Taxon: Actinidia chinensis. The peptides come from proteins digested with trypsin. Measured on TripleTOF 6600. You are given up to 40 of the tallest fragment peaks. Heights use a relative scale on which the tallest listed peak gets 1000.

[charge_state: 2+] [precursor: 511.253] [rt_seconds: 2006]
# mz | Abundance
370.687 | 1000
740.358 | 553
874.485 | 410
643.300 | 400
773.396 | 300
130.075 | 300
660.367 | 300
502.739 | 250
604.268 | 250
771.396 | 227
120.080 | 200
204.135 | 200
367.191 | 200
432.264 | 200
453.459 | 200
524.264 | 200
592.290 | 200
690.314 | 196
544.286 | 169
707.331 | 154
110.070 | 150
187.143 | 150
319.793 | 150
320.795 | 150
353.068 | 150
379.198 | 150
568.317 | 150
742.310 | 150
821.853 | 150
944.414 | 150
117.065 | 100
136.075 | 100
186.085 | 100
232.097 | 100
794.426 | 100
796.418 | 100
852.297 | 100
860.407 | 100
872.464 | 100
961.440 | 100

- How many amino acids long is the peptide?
  It contains 9 residues.

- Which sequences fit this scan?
  [Gln->pyro-Glu]-QGIPFEYGK
Estimated confidence: high

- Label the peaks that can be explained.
  204.135 (y2), 367.191 (y3), 643.300 (y5), 740.358 (y6), 370.687 (y6(2+)), 379.198 (b4), 502.739 (precursor-17(2+)), 120.080 (imm F), 136.075 (imm Y)

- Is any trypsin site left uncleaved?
  None were missed.